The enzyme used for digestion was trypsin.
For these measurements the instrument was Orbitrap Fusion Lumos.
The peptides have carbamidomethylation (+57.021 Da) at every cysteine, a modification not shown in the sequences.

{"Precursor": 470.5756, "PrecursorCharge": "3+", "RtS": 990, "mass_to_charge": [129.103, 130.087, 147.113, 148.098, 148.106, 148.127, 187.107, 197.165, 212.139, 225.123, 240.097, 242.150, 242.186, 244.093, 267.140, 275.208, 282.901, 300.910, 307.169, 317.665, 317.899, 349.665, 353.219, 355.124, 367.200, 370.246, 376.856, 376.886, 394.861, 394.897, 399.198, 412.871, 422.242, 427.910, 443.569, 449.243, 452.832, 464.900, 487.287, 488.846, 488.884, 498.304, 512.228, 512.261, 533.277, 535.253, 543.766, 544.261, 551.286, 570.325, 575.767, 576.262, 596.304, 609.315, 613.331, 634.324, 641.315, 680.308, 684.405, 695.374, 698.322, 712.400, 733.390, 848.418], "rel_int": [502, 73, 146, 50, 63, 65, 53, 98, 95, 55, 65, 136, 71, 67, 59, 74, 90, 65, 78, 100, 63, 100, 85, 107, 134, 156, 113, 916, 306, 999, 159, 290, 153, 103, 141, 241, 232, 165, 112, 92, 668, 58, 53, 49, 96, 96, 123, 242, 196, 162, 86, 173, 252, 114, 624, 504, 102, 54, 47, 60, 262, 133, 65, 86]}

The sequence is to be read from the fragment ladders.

A neutral mass of 1408.705 Da follows from the precursor at m/z 470.5756 with charge 3+.

y series read C-terminus first; origin at water plus a proton (19.018):
y1 147.113: +128.095 = K
y2 275.208: +128.095 = K
y3 422.242: +147.034 = M(+15.99)
y4 551.286: +129.044 = E
y5 698.322: +147.036 = M(+15.99)
MH+ exceeds the last y ion by 711.39, corresponding to an unassigned stretch

The b series goes from the N-terminus, and its starting value is a proton (1.007):
b2 242.186: +241.179 = possibly K + L/I (order not shown)
b3 370.246: +128.060 = Q
b4 498.304: +128.058 = Q
b5 613.331: +115.027 = D
b6 712.400: +99.069 = V

These singly charged ions give only part of the sequence: {241.179}QQDVM(+15.99)EM(+15.99)KK.

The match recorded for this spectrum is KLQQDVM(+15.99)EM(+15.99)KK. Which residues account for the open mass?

KL accounts for the 241.179 gap (calc. 241.179).
The whole peptide comes to 1408.705 Da, against 1408.705 measured.

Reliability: almost certain
Fragment matches:
613.331	b5
634.324	y5-CH4SO
129.103	y1-H2O
698.322	y5
596.304	b5-NH3
449.243	p-CH4SO^3
551.286	y4
576.262	y9-NH3^2
464.900	p-NH3^3
399.198	y6^2
370.246	b3
422.242	y3
147.113	y1
367.200	y6-CH4SO^2
712.400	b6
609.315	y10-CH4SO^2
487.287	y4-CH4SO
641.315	y10^2
349.665	y5^2
317.665	y5-CH4SO^2
533.277	y4-H2O
848.418	y7-CH4SO
575.767	y9-H2O^2
353.219	b3-NH3
307.169	b5^2
275.208	y2
130.087	y1-NH3
242.186	b2
733.390	y6-CH4SO
695.374	b6-NH3
267.140	y4-H2O^2
498.304	b4
680.308	y5-H2O
512.228	y8-NH3^2
684.405	a6